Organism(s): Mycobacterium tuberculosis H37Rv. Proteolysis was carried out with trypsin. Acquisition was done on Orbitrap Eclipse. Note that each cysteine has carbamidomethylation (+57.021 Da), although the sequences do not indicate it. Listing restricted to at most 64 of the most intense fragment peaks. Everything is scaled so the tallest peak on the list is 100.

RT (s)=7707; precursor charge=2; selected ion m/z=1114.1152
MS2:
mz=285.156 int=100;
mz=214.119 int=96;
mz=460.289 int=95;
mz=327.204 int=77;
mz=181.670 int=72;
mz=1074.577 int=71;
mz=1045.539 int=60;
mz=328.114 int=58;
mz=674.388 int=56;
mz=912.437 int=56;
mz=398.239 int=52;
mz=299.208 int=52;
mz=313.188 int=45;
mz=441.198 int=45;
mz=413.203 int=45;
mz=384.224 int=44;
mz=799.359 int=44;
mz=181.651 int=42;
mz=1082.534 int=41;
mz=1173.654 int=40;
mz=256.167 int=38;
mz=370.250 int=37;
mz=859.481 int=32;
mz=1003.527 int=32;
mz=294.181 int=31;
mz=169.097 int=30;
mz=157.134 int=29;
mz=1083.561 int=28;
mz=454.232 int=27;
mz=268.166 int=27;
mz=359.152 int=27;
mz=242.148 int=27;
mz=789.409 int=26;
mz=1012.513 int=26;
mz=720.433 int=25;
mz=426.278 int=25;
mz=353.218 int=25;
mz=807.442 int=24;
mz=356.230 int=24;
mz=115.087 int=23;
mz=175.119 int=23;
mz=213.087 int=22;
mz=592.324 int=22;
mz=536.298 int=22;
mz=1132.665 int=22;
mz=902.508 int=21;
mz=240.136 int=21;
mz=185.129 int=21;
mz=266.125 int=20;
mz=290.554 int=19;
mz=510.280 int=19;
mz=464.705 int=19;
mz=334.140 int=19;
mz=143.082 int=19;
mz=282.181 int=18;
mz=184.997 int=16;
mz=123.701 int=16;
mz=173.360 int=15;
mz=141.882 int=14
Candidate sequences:
* AAAIAVPDDITEQLVAIIEFK, probability 90%
Modified residues: none
Formula: C102H167N23O32
Calculated monoisotopic mass: 2226.2148 Da
Intensity explained: 18%
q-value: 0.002
Source protein: Long-chain-fatty-acid--AMP ligase FadD26 (fadD26, P9WQ43)
Labelled peaks:
a2	115.087
b2	143.082
b3	214.119
y2	294.181
a4	299.208
b4	327.204
b5	398.239
y6	720.433
Apparently also in the isolation window: VLHQNPAVADPMGAAFDYAAEVATIDVDALTR, charge 3, m/z 1114.55; its peaks: y1 175.119, y4 460.289, b5 592.324, y6 674.388, y7 789.409, b8 859.481, b10 1045.539, y10 1074.577, y11 1173.654